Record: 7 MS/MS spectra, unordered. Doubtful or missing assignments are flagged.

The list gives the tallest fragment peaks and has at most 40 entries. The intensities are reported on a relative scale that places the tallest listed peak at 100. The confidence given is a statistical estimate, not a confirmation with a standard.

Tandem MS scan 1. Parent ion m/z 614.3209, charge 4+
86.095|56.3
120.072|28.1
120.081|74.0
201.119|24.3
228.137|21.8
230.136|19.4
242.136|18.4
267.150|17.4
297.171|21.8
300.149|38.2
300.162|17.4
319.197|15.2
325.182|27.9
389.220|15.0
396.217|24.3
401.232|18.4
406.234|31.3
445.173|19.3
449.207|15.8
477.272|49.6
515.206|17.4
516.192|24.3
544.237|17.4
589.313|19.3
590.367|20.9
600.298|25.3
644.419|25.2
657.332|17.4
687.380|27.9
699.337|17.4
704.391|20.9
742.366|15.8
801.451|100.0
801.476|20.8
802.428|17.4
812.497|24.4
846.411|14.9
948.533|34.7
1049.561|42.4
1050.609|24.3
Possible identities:
1) ALDLPSSGEGLAFFTFPNIASATK: 90%
Annotation:
86.095,imm(L/I)
120.081,imm(F)
228.137,int NI
230.136,y5-H2O 2+
300.162,b3
319.197,y3
389.220,int GLAF
401.232,y8 2+
406.234,y4
477.272,y5
590.367,y6
687.380,y7-NH3
704.391,y7
801.451,y8
948.533,y9
1049.561,y10

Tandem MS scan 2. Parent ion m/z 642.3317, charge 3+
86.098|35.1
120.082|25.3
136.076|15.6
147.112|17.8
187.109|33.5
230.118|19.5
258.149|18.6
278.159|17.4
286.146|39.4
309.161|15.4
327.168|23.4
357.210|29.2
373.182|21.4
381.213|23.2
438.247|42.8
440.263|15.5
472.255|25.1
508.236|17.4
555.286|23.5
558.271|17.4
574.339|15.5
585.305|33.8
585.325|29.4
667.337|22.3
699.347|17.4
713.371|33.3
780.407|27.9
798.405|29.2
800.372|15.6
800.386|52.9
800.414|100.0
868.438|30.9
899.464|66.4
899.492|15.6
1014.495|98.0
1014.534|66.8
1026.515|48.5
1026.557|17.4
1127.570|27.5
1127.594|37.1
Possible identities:
1) LGDVSPTQIDVSQFGSFK: 90%
Annotation:
86.098,imm(L/I)
120.082,imm(F)
147.112,y1
187.109,int VS
258.149,a3
327.168,int PTQ
381.213,y3
555.286,y10-H2O 2+
585.305,y5
713.371,y6
798.405,b8
800.386,y7
899.464,y8
1014.495,y9
1026.515,b10
1127.570,y10

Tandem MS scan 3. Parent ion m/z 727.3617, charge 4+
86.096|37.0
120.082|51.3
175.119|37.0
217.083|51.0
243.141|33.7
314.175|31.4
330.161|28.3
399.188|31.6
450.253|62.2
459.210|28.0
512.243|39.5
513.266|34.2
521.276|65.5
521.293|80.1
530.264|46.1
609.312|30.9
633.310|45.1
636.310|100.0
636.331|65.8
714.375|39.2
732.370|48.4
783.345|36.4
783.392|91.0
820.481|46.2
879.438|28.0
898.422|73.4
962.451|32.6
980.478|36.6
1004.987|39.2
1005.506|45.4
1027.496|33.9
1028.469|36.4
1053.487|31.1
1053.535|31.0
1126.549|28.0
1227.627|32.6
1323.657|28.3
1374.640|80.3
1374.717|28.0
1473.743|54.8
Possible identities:
1) SELEAIASPPAETHVFTVEDFDAFQR: 90%
Annotation:
86.096,imm(L/I)
120.082,imm(F)
175.119,y1
217.083,b2
330.161,b3
399.188,int PAET
450.253,y3
459.210,b4
512.243,b5-H2O
521.276,y4
636.310,y5
714.375,b7
783.392,y6
898.422,y7
1004.987,b19 2+
1053.487,y18 2+
1374.640,y11

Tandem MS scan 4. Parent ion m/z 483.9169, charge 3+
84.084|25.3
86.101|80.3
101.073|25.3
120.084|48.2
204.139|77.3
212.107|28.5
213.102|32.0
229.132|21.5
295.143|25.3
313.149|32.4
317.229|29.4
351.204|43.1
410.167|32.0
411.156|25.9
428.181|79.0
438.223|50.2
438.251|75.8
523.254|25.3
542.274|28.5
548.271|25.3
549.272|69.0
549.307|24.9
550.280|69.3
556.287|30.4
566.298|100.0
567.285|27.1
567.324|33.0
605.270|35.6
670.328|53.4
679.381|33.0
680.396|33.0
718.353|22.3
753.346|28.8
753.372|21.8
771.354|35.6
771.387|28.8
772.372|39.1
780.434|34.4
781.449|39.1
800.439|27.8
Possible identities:
1) DPNTIETLQSFGK: 90%
Annotation:
120.084,imm(F)
204.139,y2
351.204,y3
410.167,b4-H2O
411.156,b4-NH3
428.181,b4
523.254,b5-H2O
549.272,y5-NH3
566.298,y5
679.381,y6
753.346,b7-H2O
771.354,b7
780.434,y7

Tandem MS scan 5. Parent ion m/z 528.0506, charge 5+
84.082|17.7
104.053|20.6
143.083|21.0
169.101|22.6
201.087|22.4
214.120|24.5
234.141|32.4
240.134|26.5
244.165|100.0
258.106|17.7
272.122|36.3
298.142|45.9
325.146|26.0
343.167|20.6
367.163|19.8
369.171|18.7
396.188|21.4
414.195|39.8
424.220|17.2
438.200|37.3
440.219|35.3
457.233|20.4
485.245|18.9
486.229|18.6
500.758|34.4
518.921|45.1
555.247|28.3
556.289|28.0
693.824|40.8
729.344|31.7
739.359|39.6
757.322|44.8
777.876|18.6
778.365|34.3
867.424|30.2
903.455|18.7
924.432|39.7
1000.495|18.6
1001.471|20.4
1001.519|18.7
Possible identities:
1) AAEAAAAPAESAAPAAGEEPSKEEGEPK: 90%
Annotation:
84.082,imm(K-NH3)
143.083,b2
214.120,int AAA
244.165,y2
272.122,b3
298.142,int PAE
325.146,b4-H2O
343.167,b4
396.188,b5-H2O
414.195,b5
485.245,b6
500.758,y9 2+
518.921,y15 3+
555.247,int PAAGEE
556.289,b7
693.824,y13 2+
729.344,y14 2+
777.876,y15 2+
903.455,y8
1000.495,y9

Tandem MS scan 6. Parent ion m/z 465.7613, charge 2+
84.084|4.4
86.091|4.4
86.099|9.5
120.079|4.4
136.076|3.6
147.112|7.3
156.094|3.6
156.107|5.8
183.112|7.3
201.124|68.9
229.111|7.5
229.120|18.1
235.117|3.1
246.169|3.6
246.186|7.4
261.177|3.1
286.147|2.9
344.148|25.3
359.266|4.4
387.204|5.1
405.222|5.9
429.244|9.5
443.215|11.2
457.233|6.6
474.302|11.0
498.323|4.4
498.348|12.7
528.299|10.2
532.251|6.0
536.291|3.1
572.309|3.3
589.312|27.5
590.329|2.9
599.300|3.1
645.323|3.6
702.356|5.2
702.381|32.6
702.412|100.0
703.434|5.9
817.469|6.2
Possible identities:
1) DIIDDLVK: 99%
Annotation:
86.099,imm(L/I)
147.112,y1
201.124,a2
229.120,b2
246.186,y2
344.148,int IDD
359.266,y3
443.215,int DDLV
457.233,b4
474.302,y4
589.312,y5
702.412,y6

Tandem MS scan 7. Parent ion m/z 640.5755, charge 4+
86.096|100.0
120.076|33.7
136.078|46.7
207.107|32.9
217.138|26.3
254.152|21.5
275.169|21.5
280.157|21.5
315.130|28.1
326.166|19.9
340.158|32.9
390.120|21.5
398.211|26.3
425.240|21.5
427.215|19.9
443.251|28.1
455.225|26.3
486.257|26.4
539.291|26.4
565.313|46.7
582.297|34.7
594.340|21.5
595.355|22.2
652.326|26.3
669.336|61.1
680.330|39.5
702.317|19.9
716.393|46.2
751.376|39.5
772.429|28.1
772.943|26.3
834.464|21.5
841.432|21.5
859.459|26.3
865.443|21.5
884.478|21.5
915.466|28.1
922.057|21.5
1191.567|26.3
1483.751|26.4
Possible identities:
1) YGLFQHIC[Carbamidomethyl]TAYELVLADGSFVR: 60%
2) something else: 40%
Annotation:
86.096,imm(L/I)
136.078,imm(Y)
565.313,y5
680.330,y6
751.376,y7
841.432,b7-H2O
859.459,b7
1191.567,b10

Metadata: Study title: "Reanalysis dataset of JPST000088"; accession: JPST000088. Sample: Homo sapiens. The sample was digested using trypsin. Measured on TripleTOF 5600.